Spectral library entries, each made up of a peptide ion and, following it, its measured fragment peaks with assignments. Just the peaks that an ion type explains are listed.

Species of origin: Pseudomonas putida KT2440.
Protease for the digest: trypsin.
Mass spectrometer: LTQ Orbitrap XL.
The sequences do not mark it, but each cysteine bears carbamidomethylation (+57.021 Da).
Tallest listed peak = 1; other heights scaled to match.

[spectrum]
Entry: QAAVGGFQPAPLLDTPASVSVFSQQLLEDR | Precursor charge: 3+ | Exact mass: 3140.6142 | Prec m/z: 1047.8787
290.145 = 0.14 y2,
419.187 = 0.29 y3,
532.274 = 0.25 y4,
645.357 = 0.06 y5,
759.373 = 0.42 b8,
773.405 = 0.05 y6,
901.464 = 0.05 y7,
927.471 = 0.41 b10,
988.502 = 0.56 y8,
1135.564 = 1.00 y9,
1137.599 = 0.12 b12,
1234.629 = 0.22 y10,
1250.687 = 0.10 b13,
1321.671 = 0.94 y11,
1420.736 = 0.17 y12,
1448.752 = 0.12 b15-H2O,
1466.761 = 0.32 b15,
1507.749 = 0.06 y13,
1675.883 = 0.36 y15
Match probability: 0.95